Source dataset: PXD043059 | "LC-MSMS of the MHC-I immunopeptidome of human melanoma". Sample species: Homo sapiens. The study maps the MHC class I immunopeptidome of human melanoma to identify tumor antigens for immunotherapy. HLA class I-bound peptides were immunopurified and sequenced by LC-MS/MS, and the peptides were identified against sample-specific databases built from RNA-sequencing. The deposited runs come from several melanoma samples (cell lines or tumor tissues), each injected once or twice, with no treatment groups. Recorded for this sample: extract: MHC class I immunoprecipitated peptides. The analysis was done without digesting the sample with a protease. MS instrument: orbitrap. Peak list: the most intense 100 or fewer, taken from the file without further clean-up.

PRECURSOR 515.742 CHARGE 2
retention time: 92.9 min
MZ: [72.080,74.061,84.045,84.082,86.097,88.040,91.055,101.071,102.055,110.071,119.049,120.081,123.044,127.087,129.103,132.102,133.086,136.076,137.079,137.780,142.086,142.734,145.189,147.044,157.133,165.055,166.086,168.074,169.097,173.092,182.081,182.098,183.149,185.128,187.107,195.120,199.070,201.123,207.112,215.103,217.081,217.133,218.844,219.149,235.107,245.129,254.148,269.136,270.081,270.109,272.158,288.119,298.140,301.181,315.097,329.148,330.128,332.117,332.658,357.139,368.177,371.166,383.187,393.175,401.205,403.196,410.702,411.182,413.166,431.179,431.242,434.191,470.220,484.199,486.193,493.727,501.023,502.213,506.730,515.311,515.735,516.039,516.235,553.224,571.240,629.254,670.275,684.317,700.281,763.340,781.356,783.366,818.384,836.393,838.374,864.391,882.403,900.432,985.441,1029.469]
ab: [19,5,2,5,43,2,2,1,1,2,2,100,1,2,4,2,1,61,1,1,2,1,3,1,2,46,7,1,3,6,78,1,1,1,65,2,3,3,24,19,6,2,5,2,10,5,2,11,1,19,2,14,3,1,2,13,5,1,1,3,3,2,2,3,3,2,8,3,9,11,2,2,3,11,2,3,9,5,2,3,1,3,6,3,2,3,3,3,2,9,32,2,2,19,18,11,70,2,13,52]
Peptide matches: {"DVDTALSFY": "near certain, 99%"}
PTMs: none | Chemical formula: C47H67N9O17 | Calculated monoisotopic mass: 1029.4655 Da | Protein match: Calcium uptake protein 1, mitochondrial (MICU1, Q9BPX6) | Organism: Homo sapiens | Residues the ladder does not order: D1-V2, L6-S7
Fragment ions:
mz,ion
182.081,y1
329.148,y2
215.103,b2
330.128,b3
431.179,b4
502.213,b5
413.166,b4-H2O
484.199,b5-H2O
684.317,b7-H2O
88.040,a1
187.107,a2
506.730,p-H2O++
157.133,int AL-CO
173.092,int TA
185.128,int AL
199.070,int DT-H2O
201.123,int LS
207.112,int SF-CO
217.081,int DT
235.107,int SF
254.148,int ALS-H2O
270.109,int DTA-H2O
272.158,int ALS
288.119,int DTA
401.205,int DTAL
72.080,imm. V
74.061,imm. T
86.097,imm. L/I
120.081,imm. F
136.076,imm. Y
137.079,imm. Y isotope